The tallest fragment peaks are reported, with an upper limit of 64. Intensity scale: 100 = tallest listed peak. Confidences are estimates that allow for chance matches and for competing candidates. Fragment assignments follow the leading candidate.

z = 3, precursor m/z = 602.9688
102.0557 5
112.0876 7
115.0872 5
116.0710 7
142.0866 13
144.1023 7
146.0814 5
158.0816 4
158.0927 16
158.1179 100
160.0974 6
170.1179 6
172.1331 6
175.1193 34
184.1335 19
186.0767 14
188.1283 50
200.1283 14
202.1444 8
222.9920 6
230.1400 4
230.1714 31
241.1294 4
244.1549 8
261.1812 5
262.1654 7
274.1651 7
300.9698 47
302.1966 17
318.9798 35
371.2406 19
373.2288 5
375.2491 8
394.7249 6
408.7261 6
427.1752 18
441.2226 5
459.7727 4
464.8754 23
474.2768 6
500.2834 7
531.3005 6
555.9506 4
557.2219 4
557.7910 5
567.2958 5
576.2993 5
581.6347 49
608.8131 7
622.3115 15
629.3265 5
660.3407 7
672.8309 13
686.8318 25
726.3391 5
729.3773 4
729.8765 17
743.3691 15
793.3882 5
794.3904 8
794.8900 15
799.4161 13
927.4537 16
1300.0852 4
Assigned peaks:
immonium E	102.06
immonium R-NH3	112.09
y(1)-NH3	158.09
y(1)	175.12
tag ion	230.17
y(3)-CH4SO	371.24
b(1)	373.23
b(5) 2+	408.73
b(2)	474.28
y(4)-CH4SO	500.28
b(3)	531.30
b(8) 2+	557.79
p-CH4SO 3+	581.63
b(9) 2+	622.31
y(5)-CH4SO	629.33
b(4)	660.34
b(10) 2+	686.83
b(11) 2+	743.37
b(5)-NH3	799.42
y(8)-CH4SO	927.45
Sequence: (+229.16)-E(+14.02)TGERPSNEEIM(+15.99)R (0.90)
Formula: C70[13C]4H124N21[15N]O28S | Backbone bonds with an ion: 10 of 12 | Protein: Mitochondrial proton/calcium exchanger protein (Letm1, Q9Z2I0) | Protein positions: 294-306

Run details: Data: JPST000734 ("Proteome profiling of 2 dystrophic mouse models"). The biological source of the sample is Mus musculus. Experimental condition: strain: C57BL/6 background; material: tibialis anterior muscle; health: mixed: healthy and Duchenne muscular dystrophy models; time: 80 weeks of age; multiplexed genotypes: wild type, mdx, mdx52 (3 mice each); fraction: IEF fraction 65. The peptides result from digestion with trypsin. Instrument = Q Exactive; fragmentation = HCD.